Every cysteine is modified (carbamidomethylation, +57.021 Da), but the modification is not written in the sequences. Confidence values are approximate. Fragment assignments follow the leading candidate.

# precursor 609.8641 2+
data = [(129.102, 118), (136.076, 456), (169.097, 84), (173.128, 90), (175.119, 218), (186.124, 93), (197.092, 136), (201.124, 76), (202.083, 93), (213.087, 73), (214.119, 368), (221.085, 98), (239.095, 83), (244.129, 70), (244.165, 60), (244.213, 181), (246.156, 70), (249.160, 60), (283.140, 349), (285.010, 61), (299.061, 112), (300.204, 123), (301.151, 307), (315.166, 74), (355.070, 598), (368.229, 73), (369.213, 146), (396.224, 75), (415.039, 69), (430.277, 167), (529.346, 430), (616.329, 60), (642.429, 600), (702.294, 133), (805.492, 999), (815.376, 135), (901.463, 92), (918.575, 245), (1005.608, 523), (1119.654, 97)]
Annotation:
mz,ion
175.119,y1 +R
246.156,y2 +A
430.277,y4 +AL
529.346,y5 +V
642.429,y6 +I
805.492,y7 +Y
918.575,y8 +L
1005.608,y9 +S
1119.654,y10 +N
214.119,b2 +VN
301.151,b3 +S
197.092,b2-NH3
283.140,b3-H2O
396.224,b4-H2O
186.124,a2
173.128,int SL-CO
201.124,int SL
202.083,int NS
315.166,int NSL
136.076,Y immonium
Sequences that fit: {"VNSLYIVALAR": "99%"}
Modifications: none | Error: +0.4 ppm | Explained intensity: 69% | Backbone bonds with an ion: 9 of 10 | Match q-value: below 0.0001 | Measured neutral mass: 1217.714 Da | Order taken from the database: A8-L9

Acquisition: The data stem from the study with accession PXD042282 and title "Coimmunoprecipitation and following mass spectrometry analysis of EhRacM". Organism(s): Entamoeba histolytica HM-1:IMSS. The proteins had been digested by trypsin. Analysis was carried out on Orbitrap Fusion Lumos.